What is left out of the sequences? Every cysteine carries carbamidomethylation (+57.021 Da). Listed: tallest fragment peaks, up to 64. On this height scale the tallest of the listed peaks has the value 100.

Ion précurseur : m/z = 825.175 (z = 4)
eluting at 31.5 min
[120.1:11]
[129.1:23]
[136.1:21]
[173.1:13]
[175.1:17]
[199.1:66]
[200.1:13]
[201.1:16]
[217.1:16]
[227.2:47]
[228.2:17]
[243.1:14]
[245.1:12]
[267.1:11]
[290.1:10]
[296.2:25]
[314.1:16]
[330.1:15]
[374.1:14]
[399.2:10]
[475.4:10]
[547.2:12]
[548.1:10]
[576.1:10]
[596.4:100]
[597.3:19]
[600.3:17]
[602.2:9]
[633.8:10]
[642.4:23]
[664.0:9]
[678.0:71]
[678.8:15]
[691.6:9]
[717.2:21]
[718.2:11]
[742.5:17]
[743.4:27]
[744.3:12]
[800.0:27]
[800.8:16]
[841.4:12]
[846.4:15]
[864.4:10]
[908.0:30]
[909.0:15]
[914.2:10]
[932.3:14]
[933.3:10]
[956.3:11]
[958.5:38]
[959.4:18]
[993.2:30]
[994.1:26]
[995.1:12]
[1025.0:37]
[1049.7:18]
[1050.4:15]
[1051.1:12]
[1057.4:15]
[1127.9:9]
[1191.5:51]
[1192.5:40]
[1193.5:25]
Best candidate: ILSIMNKPAVTDVTSELMYPTFEAVKEDR (confident)
Elemental formula: C146H237N35O47S2 | Theoretical neutral mass: 3296.6673 Da | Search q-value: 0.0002 | Stretches of unproven order: I4-M5, N6-D12, P20-F22, A24-V25, K26-E27
Peak identities: 596.4 is y10 2+; 678.0 is y11 2+; 199.1 is a2; 1191.5 is y10; 227.2 is b2; 1192.5 is y10 iso1; 958.5 is y16 2+; 908.0 is y15 2+; 743.4 is y12 2+; 800.0 is y13 2+; 642.4 is b12 2+; 717.2 is y6; 136.1 is Imm-Y; 175.1 is y1; 742.5 is b14 2+; 314.1 is b3; 846.4 is y7; 841.4 is b16-H2O 2+; 547.2 is y4; 120.1 is Imm-F; 718.2 is y6 iso1; 864.4 is y14 2+; 399.2 is a4; 914.2 is y24 3+; 290.1 is y2

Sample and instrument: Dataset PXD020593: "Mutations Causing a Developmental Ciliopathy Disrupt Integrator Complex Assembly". Species in the dataset: Drosophila melanogaster and Homo sapiens. The protease here was trypsin. MS used: Orbitrap Fusion. Expect fragment mass errors of up to 0.5 m/z.